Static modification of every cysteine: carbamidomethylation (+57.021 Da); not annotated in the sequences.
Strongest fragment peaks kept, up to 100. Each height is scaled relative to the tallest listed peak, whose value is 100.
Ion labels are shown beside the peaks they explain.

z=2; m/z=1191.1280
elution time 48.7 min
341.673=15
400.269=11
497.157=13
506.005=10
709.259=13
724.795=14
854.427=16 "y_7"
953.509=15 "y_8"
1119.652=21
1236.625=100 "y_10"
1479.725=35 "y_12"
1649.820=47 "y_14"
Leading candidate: LTSLLGFGINEPWVEYLSNTK
Match confidence: probable
PTMs: none
Chemical formula: C111H169N25O33
Explained intensity: 69%
Cleavages seen: 5 of 20
Residues the ladder does not order: L1-F7, G8-I9, N10-E11, P12-W13, E15-K21

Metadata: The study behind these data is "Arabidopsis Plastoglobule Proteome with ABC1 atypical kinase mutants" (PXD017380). The origin of the sample is Arabidopsis thaliana. Conditions of this sample: strain: Col-0; time: 2.5 weeks growth; medium: soil, 16 hour photoperiod. Proteins were subjected to digestion with trypsin. Acquired on Q Exactive.